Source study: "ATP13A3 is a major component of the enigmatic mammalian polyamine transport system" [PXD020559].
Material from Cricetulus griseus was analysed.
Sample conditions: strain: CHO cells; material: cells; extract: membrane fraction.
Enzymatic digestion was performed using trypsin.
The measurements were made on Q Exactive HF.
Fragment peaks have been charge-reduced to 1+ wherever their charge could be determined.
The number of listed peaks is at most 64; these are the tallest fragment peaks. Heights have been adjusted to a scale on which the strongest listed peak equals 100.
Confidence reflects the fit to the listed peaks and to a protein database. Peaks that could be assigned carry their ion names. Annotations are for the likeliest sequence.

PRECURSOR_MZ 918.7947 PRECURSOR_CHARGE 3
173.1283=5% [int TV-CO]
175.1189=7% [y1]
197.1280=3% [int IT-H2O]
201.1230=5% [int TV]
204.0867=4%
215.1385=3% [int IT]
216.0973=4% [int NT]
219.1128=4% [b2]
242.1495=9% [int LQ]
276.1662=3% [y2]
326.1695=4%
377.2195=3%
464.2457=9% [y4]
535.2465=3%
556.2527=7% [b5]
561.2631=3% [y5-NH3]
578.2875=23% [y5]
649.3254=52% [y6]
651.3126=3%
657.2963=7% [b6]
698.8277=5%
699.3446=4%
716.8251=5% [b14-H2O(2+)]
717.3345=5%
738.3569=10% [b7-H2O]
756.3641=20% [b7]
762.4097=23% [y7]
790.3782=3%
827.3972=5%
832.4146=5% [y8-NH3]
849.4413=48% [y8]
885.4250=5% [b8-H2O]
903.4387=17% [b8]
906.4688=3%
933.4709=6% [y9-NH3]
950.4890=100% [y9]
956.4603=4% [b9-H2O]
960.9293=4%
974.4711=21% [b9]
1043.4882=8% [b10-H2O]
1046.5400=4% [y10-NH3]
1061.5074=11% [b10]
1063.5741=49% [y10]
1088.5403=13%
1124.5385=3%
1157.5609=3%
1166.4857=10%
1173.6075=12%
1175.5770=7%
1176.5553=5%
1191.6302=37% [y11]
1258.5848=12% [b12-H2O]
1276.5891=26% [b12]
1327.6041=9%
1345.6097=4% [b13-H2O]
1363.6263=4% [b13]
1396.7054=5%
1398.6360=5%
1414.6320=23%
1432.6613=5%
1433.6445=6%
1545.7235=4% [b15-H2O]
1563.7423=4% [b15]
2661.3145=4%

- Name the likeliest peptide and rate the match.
  FAAEHTVFASNTSSLQITSIANSTTR
Confidence: very high, 99%

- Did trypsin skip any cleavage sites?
  No missed sites.